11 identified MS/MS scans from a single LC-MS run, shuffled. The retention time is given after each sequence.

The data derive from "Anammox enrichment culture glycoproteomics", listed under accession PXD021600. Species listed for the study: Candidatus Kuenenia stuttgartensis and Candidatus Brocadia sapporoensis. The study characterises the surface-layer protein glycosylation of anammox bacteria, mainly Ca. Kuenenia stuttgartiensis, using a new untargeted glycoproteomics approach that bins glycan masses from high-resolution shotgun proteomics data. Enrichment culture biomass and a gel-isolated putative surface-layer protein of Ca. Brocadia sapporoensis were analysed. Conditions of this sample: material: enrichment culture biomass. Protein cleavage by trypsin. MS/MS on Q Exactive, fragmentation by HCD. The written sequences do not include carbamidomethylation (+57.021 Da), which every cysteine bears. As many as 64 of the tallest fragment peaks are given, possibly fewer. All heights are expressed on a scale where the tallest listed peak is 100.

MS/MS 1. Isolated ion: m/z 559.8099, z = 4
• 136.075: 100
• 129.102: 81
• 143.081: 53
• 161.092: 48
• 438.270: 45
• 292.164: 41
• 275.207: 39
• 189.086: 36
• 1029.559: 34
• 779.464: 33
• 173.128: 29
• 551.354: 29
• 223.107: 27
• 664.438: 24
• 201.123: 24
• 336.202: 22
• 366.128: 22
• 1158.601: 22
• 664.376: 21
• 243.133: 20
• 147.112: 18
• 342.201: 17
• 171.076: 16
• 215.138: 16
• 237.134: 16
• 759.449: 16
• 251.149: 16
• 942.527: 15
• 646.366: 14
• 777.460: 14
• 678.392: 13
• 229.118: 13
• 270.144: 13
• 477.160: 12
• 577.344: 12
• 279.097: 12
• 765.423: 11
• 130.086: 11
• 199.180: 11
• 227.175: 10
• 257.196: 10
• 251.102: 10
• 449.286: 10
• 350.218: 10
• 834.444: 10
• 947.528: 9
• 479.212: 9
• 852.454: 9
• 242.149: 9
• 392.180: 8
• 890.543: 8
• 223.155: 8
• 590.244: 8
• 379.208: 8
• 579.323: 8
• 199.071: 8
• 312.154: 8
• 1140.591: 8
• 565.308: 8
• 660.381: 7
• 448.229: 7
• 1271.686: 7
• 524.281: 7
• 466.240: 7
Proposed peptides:
* STVVHLQSLLESYDLLYKK (prob. 99%)
Peak assignments: 147.112 is y_1+, 275.207 is y_2+, 438.270 is y_3+, 551.354 is y_4+, 664.438 is y_5+, 779.464 is y_6+, 942.527 is y_7+, 1029.559 is y_8+, 1158.601 is y_9+, 1271.686 is y_10+, 189.086 is b_2+, 524.281 is b_5+, 765.423 is b_7+, 852.454 is b_8+, 129.102 is y_1-H2O+, 130.086 is y_1-NH3+, 257.196 is y_2-H2O+, 1140.591 is y_9-H2O+, 171.076 is b_2-H2O+, 270.144 is b_3-H2O+, 834.444 is b_8-H2O+, 947.528 is b_9-H2O+, 161.092 is a_2+, 173.128 is TV-CO internal, 199.180 is LL-CO internal, 201.123 is TV internal, 215.138 is LE-CO internal, 223.107 is SY-CO internal, 223.155 is HL-CO internal, 227.175 is LL internal, 229.118 is DL internal, 237.134 is VH internal, 242.149 is LQ internal, 243.133 is LE internal, 251.102 is SY internal, 251.149 is HL internal, 279.097 is YD internal, 292.164 is YK internal, 336.202 is VVH internal, 342.201 is DLL internal, 350.218 is VHL internal, 366.128 is SYD internal, 379.208 is HLQ internal, 392.180 is YDL internal, 449.286 is VVHL internal, 466.240 is HLQS internal, 479.212 is SYDL internal, 136.075 is imm(Y)
Retention time: 30.5 min

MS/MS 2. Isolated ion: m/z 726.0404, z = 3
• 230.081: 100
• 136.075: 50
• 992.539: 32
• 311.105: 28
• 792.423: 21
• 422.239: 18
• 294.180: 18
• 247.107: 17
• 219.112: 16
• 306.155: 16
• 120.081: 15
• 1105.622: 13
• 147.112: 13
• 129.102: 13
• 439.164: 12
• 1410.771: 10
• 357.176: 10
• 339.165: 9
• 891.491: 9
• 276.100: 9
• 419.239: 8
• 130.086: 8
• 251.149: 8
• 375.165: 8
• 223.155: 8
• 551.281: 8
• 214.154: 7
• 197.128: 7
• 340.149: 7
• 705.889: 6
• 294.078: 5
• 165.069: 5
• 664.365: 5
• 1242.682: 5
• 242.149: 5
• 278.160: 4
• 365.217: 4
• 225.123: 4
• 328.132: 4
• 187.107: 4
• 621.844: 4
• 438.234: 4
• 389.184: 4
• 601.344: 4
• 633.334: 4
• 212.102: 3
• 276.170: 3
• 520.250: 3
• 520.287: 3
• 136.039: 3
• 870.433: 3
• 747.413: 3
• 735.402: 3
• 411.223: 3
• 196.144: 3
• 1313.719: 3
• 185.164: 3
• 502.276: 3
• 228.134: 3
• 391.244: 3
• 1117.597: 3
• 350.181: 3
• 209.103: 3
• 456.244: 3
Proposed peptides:
* YM(ox)QIDVPAHITVGALEGAFK (prob. 99%)
Peak assignments: 147.112 is y_1+, 294.180 is y_2+, 365.217 is y_3+, 422.239 is y_4+, 551.281 is y_5+, 664.365 is y_6+, 735.402 is y_7+, 792.423 is y_8+, 891.491 is y_9+, 992.539 is y_10+, 1105.622 is y_11+, 1242.682 is y_12+, 621.844 is y_12++, 1313.719 is y_13+, 1410.771 is y_14+, 705.889 is y_14++, 311.105 is b_2+, 439.164 is b_3+, 129.102 is y_1-H2O+, 130.086 is y_1-NH3+, 276.170 is y_2-H2O+, 247.107 is b_2-CH4SO+, 375.165 is b_3-CH4SO+, 870.433 is b_8-CH4SO+, 197.128 is VP internal, 209.103 is AH internal, 214.154 is QI-CO internal, 219.112 is AF internal, 223.155 is HI-CO internal, 228.134 is VGA internal, 242.149 is QI internal, 251.149 is HI internal, 276.100 is M(ox)Q internal, 306.155 is PAH internal, 357.176 is QID internal, 389.184 is M(ox)QI internal, 419.239 is PAHI internal, 456.244 is QIDV internal, 520.287 is PAHIT internal, 120.081 is imm(F), 136.075 is imm(Y)
Retention time: 29.0 min

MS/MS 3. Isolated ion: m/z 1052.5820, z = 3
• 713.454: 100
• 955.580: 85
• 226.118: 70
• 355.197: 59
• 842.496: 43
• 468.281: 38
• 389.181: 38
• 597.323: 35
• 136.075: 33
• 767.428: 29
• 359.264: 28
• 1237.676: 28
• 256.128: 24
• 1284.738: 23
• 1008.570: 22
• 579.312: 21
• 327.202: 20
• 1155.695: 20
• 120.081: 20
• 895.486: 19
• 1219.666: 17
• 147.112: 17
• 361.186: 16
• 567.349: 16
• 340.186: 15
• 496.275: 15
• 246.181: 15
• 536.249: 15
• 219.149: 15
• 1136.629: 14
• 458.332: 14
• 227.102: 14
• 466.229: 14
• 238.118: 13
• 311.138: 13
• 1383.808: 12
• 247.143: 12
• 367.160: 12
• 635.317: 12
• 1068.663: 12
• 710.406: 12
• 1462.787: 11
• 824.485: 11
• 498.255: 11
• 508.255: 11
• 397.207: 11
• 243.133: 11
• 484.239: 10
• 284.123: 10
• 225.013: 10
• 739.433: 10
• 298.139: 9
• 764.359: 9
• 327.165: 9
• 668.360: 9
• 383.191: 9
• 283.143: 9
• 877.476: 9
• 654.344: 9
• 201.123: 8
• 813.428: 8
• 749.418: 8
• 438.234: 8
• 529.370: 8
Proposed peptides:
* VGPELTGIGAIQTPQYFVESILEPSAVIVK (prob. 99%)
Peak assignments: 147.112 is y_1+, 246.181 is y_2+, 359.264 is y_3+, 458.332 is y_4+, 529.370 is y_5+, 713.454 is y_7+, 842.496 is y_8+, 955.580 is y_9+, 1068.663 is y_10+, 1155.695 is y_11+, 1284.738 is y_12+, 1383.808 is y_13+, 383.191 is b_4+, 496.275 is b_5+, 597.323 is b_6+, 654.344 is b_7+, 767.428 is b_8+, 895.486 is b_10+, 1008.570 is b_11+, 1136.629 is b_12+, 1237.676 is b_13+, 1462.787 is b_15+, 824.485 is y_8-H2O+, 579.312 is b_6-H2O+, 749.418 is b_8-H2O+, 877.476 is b_10-H2O+, 1219.666 is b_13-H2O+, 355.197 is a_4+, 468.281 is a_5+, 739.433 is a_8+, 201.123 is SI internal, 219.149 is FV-CO internal, 226.118 is PQ internal, 227.102 is PE internal, 238.118 is PSA-H2O internal, 243.133 is EL internal, 247.143 is FV internal, 256.128 is PSA internal, 283.143 is YF-CO internal, 284.123 is GPE internal, 311.138 is YF internal, 327.165 is QTP internal, 340.186 is PEL internal, 389.181 is PQY internal, 397.207 is GPEL internal, 498.255 is PELTG internal, 536.249 is PQYF internal, 567.349 is PSAVIV internal, 635.317 is PQYFV internal, 764.359 is PQYFVE internal, 120.081 is imm(F), 136.075 is imm(Y)
Retention time: 38.9 min

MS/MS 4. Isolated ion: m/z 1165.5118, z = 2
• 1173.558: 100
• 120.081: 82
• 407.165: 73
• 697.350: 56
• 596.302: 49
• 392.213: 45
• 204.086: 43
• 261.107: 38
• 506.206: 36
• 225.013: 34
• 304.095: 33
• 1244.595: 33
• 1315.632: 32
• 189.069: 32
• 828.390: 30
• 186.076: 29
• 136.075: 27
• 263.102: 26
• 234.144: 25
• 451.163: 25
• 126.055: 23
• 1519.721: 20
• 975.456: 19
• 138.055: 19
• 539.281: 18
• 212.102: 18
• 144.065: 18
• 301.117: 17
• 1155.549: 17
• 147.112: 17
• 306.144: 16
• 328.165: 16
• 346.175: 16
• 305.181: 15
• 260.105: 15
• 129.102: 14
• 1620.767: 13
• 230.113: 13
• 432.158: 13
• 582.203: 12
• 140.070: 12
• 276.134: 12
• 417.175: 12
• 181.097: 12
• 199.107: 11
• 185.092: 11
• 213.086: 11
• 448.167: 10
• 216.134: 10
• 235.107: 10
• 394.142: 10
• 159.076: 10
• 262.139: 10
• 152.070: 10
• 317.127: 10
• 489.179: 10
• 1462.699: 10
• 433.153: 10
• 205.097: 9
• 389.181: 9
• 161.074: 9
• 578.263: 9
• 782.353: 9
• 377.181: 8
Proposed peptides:
* FDMGMQTGFAAPTFMTGFSASK (prob. 99%)
Peak assignments: 147.112 is y_1+, 234.144 is y_2+, 305.181 is y_3+, 392.213 is y_4+, 539.281 is y_5+, 596.302 is y_6+, 697.350 is y_7+, 828.390 is y_8+, 975.456 is y_9+, 1173.558 is y_11+, 1244.595 is y_12+, 1315.632 is y_13+, 1462.699 is y_14+, 1519.721 is y_15+, 1620.767 is y_16+, 263.102 is b_2+, 394.142 is b_3+, 451.163 is b_4+, 582.203 is b_5+, 129.102 is y_1-H2O+, 216.134 is y_2-H2O+, 1155.549 is y_11-H2O+, 433.153 is b_4-H2O+, 235.107 is a_2+, 159.076 is TG internal, 161.074 is MG-CO internal, 181.097 is PT-H2O internal, 189.069 is MG internal, 199.107 is PT internal, 205.097 is GF internal, 212.102 is QT-H2O internal, 230.113 is QT internal, 260.105 is MQ internal, 276.134 is GFA internal, 304.095 is DMG internal, 306.144 is TGF internal, 317.127 is GMQ internal, 328.165 is PTF-H2O internal, 346.175 is PTF internal, 377.181 is TGFA internal, 448.167 is MGMQ internal, 578.263 is PTFMT internal, 120.081 is imm(F)
Retention time: 34.7 min

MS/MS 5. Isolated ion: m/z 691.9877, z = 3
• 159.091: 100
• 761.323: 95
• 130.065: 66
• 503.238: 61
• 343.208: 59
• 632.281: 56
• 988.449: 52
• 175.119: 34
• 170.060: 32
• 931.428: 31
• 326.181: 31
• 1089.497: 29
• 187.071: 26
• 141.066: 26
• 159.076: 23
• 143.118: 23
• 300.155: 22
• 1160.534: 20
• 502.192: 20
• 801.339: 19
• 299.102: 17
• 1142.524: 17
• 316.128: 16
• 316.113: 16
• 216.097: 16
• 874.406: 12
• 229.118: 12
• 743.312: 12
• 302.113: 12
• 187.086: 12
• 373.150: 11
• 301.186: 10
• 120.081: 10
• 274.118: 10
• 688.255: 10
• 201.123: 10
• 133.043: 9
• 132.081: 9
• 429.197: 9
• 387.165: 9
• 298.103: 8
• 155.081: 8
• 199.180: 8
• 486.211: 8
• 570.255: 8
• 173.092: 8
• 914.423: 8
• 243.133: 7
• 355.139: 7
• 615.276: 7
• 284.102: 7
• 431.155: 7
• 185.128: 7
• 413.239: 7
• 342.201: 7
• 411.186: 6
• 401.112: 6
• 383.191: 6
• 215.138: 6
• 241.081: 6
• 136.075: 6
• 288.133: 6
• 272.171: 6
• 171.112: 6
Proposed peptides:
* ADWEADLLATGGIEECPAR (prob. 99%)
Peak assignments: 175.119 is y_1+, 343.208 is y_3+, 503.238 is y_4+, 632.281 is y_5+, 761.323 is y_6+, 874.406 is y_7+, 931.428 is y_8+, 988.449 is y_9+, 1089.497 is y_10+, 1160.534 is y_11+, 187.071 is b_2+, 373.150 is b_3+, 502.192 is b_4+, 688.255 is b_6+, 801.339 is b_7+, 914.423 is b_8+, 326.181 is y_3-NH3+, 486.211 is y_4-NH3+, 743.312 is y_6-H2O+, 429.197 is y_7-NH3++, 1142.524 is y_11-H2O+, 355.139 is b_3-H2O+, 159.076 is a_2+, 143.118 is GI-CO internal, 155.081 is AT-H2O internal, 171.112 is GI internal, 173.092 is AT internal, 185.128 is LA internal, 201.123 is DL-CO internal, 215.138 is IE-CO internal, 216.097 is TGG internal, 229.118 is DL internal, 243.133 is IE internal, 274.118 is DW-CO internal, 288.133 is WE-CO internal, 298.103 is EAD-H2O internal, 300.155 is ADL internal, 302.113 is DW internal, 316.113 is EAD internal, 316.128 is WE internal, 342.201 is DLL internal, 387.165 is WEA internal, 413.239 is ADLL internal, 431.155 is DWE internal, 133.043 is imm(C(cam)), 159.091 is imm(W)
Retention time: 31.0 min

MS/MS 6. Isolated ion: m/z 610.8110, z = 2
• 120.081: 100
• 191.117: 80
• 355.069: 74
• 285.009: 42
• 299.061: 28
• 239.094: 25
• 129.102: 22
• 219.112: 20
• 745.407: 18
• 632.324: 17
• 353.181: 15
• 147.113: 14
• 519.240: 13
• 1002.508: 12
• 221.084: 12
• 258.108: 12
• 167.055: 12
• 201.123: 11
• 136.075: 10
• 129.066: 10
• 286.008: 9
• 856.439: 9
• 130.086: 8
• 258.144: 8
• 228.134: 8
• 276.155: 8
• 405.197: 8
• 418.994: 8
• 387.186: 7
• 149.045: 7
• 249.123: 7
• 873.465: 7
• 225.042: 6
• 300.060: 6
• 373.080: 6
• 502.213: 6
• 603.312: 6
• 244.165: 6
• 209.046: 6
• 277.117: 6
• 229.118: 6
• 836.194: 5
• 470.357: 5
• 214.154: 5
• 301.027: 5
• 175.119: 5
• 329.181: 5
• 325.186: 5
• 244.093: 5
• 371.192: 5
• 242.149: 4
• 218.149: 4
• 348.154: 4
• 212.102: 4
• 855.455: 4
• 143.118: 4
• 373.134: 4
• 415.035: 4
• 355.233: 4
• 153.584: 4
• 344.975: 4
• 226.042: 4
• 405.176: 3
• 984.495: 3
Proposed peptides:
* AFEQLLNEEK (prob. 99%)
Peak assignments: 147.113 is y_1+, 276.155 is y_2+, 405.197 is y_3+, 519.240 is y_4+, 632.324 is y_5+, 745.407 is y_6+, 873.465 is y_7+, 1002.508 is y_8+, 219.112 is b_2+, 348.154 is b_3+, 129.102 is y_1-H2O+, 130.086 is y_1-NH3+, 258.144 is y_2-H2O+, 387.186 is y_3-H2O+, 502.213 is y_4-NH3+, 855.455 is y_7-H2O+, 856.439 is y_7-NH3+, 984.495 is y_8-H2O+, 191.117 is a_2+, 214.154 is QL-CO internal, 228.134 is LN internal, 242.149 is QL internal, 244.093 is NE internal, 249.123 is FE-CO internal, 258.108 is EQ internal, 277.117 is FE internal, 353.181 is EQL-H2O internal, 355.233 is QLL internal, 371.192 is EQL internal, 373.134 is NEE internal, 405.176 is FEQ internal, 120.081 is imm(F)
Retention time: 19.1 min

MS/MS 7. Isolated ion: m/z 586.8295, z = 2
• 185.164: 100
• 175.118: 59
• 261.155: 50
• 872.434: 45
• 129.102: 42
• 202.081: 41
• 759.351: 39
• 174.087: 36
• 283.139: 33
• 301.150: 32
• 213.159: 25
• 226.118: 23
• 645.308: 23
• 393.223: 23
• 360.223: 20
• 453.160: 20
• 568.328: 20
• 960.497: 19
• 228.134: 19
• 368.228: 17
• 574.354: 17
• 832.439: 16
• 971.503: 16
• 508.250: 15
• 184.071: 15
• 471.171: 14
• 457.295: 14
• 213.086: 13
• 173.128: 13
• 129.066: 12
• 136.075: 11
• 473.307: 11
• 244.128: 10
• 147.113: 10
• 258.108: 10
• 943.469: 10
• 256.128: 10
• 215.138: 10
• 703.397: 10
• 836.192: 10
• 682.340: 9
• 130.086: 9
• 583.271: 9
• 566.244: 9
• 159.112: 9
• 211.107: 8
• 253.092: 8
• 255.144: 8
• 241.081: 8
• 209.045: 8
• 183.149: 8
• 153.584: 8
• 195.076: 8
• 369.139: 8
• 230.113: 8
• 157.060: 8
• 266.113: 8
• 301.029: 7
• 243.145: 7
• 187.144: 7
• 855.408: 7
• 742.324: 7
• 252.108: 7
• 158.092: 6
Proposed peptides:
* IVQEETLVNK (prob. 99%)
Peak assignments: 147.113 is y_1+, 261.155 is y_2+, 360.223 is y_3+, 473.307 is y_4+, 574.354 is y_5+, 703.397 is y_6+, 832.439 is y_7+, 960.497 is y_8+, 213.159 is b_2+, 129.102 is y_1-H2O+, 130.086 is y_1-NH3+, 243.145 is y_2-H2O+, 244.128 is y_2-NH3+, 943.469 is y_8-NH3+, 682.340 is b_6-H2O+, 185.164 is a_2+
Retention time: 12.7 min

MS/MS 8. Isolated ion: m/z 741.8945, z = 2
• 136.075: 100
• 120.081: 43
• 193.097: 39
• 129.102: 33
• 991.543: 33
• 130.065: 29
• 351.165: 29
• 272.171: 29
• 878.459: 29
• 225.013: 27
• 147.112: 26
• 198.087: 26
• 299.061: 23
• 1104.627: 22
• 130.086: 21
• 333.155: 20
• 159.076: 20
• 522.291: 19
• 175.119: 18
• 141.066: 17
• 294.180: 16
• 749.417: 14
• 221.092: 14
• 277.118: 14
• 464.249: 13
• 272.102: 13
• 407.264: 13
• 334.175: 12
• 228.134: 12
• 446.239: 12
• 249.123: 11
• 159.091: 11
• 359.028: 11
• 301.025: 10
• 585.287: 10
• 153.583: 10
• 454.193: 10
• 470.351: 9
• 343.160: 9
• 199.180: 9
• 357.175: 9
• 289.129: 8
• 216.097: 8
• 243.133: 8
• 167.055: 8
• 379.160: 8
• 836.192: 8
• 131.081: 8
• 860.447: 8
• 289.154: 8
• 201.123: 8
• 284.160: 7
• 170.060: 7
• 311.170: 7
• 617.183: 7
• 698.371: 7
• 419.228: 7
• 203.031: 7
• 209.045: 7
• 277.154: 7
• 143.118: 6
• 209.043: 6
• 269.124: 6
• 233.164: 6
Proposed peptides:
* GTGYLLENLDLFK (prob. 99%)
Peak assignments: 147.112 is y_1+, 294.180 is y_2+, 407.264 is y_3+, 522.291 is y_4+, 749.417 is y_6+, 878.459 is y_7+, 991.543 is y_8+, 1104.627 is y_9+, 159.076 is b_2+, 216.097 is b_3+, 379.160 is b_4+, 129.102 is y_1-H2O+, 130.086 is y_1-NH3+, 277.154 is y_2-NH3+, 860.447 is y_7-H2O+, 141.066 is b_2-H2O+, 198.087 is b_3-H2O+, 131.081 is a_2+, 351.165 is a_4+, 193.097 is GY-CO internal, 221.092 is GY internal, 228.134 is NL internal, 243.133 is LE internal, 334.175 is GYL internal, 343.160 is NLD internal, 357.175 is LEN internal, 120.081 is imm(F), 136.075 is imm(Y)
Retention time: 34.0 min

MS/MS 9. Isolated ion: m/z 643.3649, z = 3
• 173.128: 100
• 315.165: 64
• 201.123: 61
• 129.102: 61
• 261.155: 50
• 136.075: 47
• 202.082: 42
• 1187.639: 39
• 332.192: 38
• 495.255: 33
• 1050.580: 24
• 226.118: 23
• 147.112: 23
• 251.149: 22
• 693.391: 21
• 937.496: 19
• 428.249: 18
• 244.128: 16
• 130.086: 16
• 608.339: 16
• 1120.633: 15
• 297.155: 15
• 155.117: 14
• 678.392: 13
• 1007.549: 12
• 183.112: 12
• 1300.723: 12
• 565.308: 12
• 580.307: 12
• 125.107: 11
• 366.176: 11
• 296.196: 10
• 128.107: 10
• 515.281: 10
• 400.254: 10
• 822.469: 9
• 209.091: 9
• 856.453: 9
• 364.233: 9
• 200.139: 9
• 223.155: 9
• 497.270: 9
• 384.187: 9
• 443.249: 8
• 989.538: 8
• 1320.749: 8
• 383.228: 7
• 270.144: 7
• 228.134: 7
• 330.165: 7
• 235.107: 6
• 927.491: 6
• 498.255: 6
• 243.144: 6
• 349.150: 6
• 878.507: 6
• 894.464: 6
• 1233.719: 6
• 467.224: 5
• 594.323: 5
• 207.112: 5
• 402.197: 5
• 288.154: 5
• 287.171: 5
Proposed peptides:
* LSISNLIHLDTLLYANK (prob. 99%)
Peak assignments: 147.112 is y_1+, 261.155 is y_2+, 332.192 is y_3+, 495.255 is y_4+, 608.339 is y_5+, 822.469 is y_7+, 937.496 is y_8+, 1050.580 is y_9+, 1187.639 is y_10+, 594.323 is y_10++, 1300.723 is y_11+, 201.123 is b_2+, 515.281 is b_5+, 878.507 is b_8+, 1320.749 is b_12+, 129.102 is y_1-H2O+, 130.086 is y_1-NH3+, 243.144 is y_2-H2O+, 244.128 is y_2-NH3+, 315.165 is y_3-NH3+, 183.112 is b_2-H2O+, 296.196 is b_3-H2O+, 383.228 is b_4-H2O+, 497.270 is b_5-H2O+, 498.255 is b_5-NH3+, 173.128 is a_2+, 200.139 is NL-CO internal, 202.082 is SN internal, 207.112 is YA-CO internal, 223.155 is IH-CO internal, 228.134 is NL internal, 235.107 is YA internal, 251.149 is IH internal, 270.144 is SIS-H2O internal, 288.154 is SIS internal, 330.165 is LDT internal, 349.150 is YAN internal, 364.233 is LIH internal, 366.176 is HLD internal, 402.197 is SISN internal, 428.249 is ISNL internal, 443.249 is LDTL internal, 467.224 is HLDT internal, 136.075 is imm(Y)
Retention time: 33.8 min

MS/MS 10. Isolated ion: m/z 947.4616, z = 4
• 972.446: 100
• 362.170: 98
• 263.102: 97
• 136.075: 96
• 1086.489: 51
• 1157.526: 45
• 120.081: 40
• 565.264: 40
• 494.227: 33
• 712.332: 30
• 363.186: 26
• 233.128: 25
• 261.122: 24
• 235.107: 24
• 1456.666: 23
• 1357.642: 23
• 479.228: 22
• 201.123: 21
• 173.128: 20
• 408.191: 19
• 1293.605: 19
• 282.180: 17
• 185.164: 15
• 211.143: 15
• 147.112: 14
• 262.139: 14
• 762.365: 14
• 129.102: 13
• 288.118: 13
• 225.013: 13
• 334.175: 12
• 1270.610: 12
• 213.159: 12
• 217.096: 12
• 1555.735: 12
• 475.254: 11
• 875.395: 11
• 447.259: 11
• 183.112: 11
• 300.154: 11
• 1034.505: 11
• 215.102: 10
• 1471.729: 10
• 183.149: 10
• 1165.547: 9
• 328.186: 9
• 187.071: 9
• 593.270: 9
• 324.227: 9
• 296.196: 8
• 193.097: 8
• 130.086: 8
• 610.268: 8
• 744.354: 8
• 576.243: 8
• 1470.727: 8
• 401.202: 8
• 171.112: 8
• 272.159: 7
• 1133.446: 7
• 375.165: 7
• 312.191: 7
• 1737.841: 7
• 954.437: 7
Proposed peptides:
* FDVLGETPLLCNVHAEMAGYVLSLANPYFAMTDK (prob. 99%)
Peak assignments: 147.112 is y_1+, 262.139 is y_2+, 363.186 is y_3+, 494.227 is y_4+, 565.264 is y_5+, 712.332 is y_6+, 875.395 is y_7+, 972.446 is y_8+, 1086.489 is y_9+, 1157.526 is y_10+, 1270.610 is y_11+, 1357.642 is y_12+, 1470.727 is y_13+, 263.102 is b_2+, 362.170 is b_3+, 475.254 is b_4+, 762.365 is b_7+, 129.102 is y_1-H2O+, 130.086 is y_1-NH3+, 954.437 is y_8-H2O+, 744.354 is b_7-H2O+, 235.107 is a_2+, 334.175 is a_3+, 447.259 is a_4+, 171.112 is LG internal, 173.128 is LS-CO internal, 183.112 is LS-H2O internal, 183.149 is PL-CO internal, 185.164 is VL-CO internal, 187.071 is GE internal, 201.123 is LS internal, 211.143 is PL internal, 213.159 is VL internal, 215.102 is DV internal, 233.128 is PY-CO internal, 261.122 is PY internal, 272.159 is SLA internal, 288.118 is GET internal, 300.154 is LGE internal, 312.191 is TPL internal, 324.227 is PLL internal, 328.186 is DVL internal, 375.165 is NPY internal, 401.202 is LGET internal, 408.191 is PYF internal, 479.228 is PYFA internal, 610.268 is PYFAM internal, 120.081 is imm(F), 136.075 is imm(Y), 1471.729 is y_13+ 13C
Retention time: 39.5 min

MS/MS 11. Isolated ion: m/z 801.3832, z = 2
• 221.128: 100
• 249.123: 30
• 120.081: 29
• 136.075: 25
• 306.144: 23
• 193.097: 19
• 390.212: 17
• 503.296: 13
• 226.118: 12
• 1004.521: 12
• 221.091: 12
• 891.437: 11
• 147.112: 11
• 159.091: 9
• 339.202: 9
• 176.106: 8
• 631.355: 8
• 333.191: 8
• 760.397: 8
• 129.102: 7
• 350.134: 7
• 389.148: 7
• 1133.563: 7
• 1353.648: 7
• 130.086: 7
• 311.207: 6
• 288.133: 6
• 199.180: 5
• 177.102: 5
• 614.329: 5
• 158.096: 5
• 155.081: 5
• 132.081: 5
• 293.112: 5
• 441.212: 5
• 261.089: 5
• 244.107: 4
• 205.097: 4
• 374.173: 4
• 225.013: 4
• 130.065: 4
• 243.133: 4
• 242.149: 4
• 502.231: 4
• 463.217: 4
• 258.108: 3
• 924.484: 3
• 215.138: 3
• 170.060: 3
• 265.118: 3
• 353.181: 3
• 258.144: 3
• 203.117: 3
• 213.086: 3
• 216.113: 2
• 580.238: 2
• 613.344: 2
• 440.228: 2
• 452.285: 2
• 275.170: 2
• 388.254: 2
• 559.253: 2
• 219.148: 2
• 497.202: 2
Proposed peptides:
* TFGYEIMEQLGWK (prob. 99%)
Peak assignments: 147.112 is y_1+, 333.191 is y_2+, 390.212 is y_3+, 503.296 is y_4+, 631.355 is y_5+, 760.397 is y_6+, 891.437 is y_7+, 1004.521 is y_8+, 1133.563 is y_9+, 1353.648 is y_11+, 249.123 is b_2+, 306.144 is b_3+, 129.102 is y_1-H2O+, 130.086 is y_1-NH3+, 614.329 is y_5-NH3+, 288.133 is b_3-H2O+, 580.238 is b_5-H2O+, 221.128 is a_2+, 177.102 is FG-CO internal, 193.097 is GY-CO internal, 205.097 is FG internal, 215.138 is EI-CO internal, 216.113 is GW-CO internal, 221.091 is GY internal, 242.149 is QL internal, 243.133 is EI internal, 244.107 is GW internal, 258.108 is EQ internal, 261.089 is ME internal, 265.118 is YE-CO internal, 293.112 is YE internal, 350.134 is GYE internal, 374.173 is EIM internal, 389.148 is MEQ internal, 463.217 is GYEI internal, 497.202 is FGYE internal, 502.231 is IMEQ internal, 120.081 is imm(F), 136.075 is imm(Y), 159.091 is imm(W)
Retention time: 37.6 min